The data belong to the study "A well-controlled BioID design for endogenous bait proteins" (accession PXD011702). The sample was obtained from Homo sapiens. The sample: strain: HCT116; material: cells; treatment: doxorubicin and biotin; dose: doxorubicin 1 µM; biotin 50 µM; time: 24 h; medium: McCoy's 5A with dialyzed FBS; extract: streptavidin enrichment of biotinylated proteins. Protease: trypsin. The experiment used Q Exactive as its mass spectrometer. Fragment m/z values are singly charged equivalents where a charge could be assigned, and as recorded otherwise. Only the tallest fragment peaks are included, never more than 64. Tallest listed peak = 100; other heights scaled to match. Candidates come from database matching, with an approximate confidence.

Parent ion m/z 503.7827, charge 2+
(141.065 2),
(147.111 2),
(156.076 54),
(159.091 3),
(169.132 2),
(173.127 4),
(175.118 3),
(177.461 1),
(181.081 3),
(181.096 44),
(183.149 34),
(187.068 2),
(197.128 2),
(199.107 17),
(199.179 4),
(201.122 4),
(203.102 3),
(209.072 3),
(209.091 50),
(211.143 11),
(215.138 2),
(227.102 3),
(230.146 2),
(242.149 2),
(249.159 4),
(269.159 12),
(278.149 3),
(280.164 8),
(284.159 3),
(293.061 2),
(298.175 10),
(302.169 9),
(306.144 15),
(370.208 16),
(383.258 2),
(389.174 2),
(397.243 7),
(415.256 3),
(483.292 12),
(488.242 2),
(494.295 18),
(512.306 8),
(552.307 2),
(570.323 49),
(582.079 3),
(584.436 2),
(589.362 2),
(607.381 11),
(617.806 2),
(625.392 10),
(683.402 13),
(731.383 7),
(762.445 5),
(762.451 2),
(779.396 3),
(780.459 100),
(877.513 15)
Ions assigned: 156.08 is y1 | 269.16 is y2 | 370.21 is y3 | 483.29 is y4 | 242.15 is y4^2+ | 570.32 is y5 | 683.40 is y6 | 780.46 is y7 | 877.51 is y8 | 227.10 is b2 | 552.31 is y5-H2O | 762.45 is y7-H2O | 209.09 is b2-H2O | 306.14 is b3-H2O | 199.11 is a2 | 173.13 is internal-LS-CO | 183.15 is internal-PL-CO | 197.13 is internal-LT-H2O | 201.12 is internal-LS | 211.14 is internal-PL | 215.14 is internal-LT | 280.16 is internal-PLS-H2O | 284.16 is internal-SLT-H2O | 298.18 is internal-PLS | 302.17 is internal-SLT | 415.26 is internal-LSLT | 512.31 is internal-PLSLT | 625.39 is internal-PLSLTI
Candidate: EPPLSLTIH
Estimated confidence: 99%
Modifications: none | Calculated mass: 1005.5495 Da | Mass error: +1.3 ppm | Intensity explained: 76% | Backbone bonds with an ion: 8 of 8 | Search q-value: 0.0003 | Source protein: Interleukin enhancer-binding factor 3 (ILF3, Q12906) | Residues: 162-170 | Organism: Homo sapiens | Termini: one end was not made by the enzyme | Residues whose order the peaks leave open: none